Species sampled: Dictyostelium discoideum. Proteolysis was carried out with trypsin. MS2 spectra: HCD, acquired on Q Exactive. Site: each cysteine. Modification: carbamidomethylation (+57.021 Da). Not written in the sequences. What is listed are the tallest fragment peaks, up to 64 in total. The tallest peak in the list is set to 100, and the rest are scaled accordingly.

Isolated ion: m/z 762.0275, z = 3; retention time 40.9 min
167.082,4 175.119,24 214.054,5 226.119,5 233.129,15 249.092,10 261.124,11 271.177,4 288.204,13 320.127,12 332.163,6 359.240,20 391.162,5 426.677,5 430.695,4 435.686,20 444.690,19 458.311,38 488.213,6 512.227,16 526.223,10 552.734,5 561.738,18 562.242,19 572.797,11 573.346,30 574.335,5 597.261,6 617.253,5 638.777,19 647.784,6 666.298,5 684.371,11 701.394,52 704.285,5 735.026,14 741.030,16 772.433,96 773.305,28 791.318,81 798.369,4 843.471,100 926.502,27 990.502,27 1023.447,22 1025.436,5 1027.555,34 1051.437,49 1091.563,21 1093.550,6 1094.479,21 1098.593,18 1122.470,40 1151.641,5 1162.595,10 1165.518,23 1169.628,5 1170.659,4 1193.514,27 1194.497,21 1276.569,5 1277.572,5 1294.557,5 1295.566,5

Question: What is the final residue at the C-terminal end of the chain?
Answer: It is arginine (R).

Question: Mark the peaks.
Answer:
y1+ 175.119
int. PY-CO 233.129
int. TM[Oxidation] 249.092
int. PY 261.124
y2-NH3+ 271.177
y2+ 288.204
int. ATM[Oxidation] 320.127
int. PYA 332.163
y3+ 359.240
b8-H2O++ 435.686
b8++ 444.690
y4+ 458.311
b4+ 488.213
b9++ 526.223
b10-H2O++ 552.734
b10++ 561.738
b10++ isotope 562.242
y11-H2O++ 572.797
b11++ 597.261
b5+ 617.253
b12-H2O++ 638.777
b12++ 647.784
y6-NH3+ 684.371
y6+ 701.394
b6+ 704.285
y7+ 772.433
b7-H2O+ 773.305
b7+ 791.318
y8+ 843.471
y9+ 990.502
a9+ 1023.447
y10-CH4SO+ 1027.555
b9+ 1051.437
y10+ 1091.563
a10+ 1094.479
y11-CH4SO+ 1098.593
b10+ 1122.470
y11+ 1162.595
a11+ 1165.518
y12-CH4SO+ 1169.628
b11+ 1193.514
b12+ 1294.557
b12+ isotope 1295.566

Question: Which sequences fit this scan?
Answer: TDRDESSPYAATM[Oxidation]AAQDVALR
Estimated confidence: almost certain

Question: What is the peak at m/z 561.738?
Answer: m/z 561.738 is labelled b10++, which refers to the first 10 residues (TDRDESSPYA), charge 2+.